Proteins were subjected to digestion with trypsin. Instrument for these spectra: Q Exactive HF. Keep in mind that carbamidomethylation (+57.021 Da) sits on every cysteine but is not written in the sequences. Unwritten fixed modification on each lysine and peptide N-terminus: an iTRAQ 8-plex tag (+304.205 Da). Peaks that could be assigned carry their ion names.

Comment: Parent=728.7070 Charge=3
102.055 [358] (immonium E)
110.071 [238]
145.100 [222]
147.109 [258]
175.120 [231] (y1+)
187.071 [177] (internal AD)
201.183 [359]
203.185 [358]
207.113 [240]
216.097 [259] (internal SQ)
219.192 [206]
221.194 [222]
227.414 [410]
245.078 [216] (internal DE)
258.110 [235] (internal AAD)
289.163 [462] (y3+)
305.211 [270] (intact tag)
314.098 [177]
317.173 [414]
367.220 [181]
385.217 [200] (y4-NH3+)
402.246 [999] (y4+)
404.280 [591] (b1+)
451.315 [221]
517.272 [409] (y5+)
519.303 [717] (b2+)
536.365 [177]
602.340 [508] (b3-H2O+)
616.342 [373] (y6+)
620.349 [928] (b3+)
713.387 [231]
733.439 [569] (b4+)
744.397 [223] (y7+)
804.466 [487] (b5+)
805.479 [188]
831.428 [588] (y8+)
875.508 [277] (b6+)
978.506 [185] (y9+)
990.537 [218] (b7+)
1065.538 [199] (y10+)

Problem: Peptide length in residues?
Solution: 18 residues.

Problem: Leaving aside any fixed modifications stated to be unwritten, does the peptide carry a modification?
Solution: Modifications to report: none.

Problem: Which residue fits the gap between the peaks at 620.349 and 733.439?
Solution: A gap of 113.090 fits leucine or isoleucine (L/I), residue mass 113.084.

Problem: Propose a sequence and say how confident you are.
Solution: VDTIAADESFSQVDLGGR (prob. 0.99)

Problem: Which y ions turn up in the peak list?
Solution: y1, y3, y4, y5, y6, y7, y8, y9 and y10.

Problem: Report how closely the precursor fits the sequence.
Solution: Expected m/z 728.7077; deviation -1.0 ppm.

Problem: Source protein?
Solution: receptor protein-tyrosine kinase (A0A8C2Y3Q4), residues 170 to 187 (not unique: other genes encoding it, 2).

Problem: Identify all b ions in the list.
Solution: b1, b2, b3, b4, b5, b6 and b7.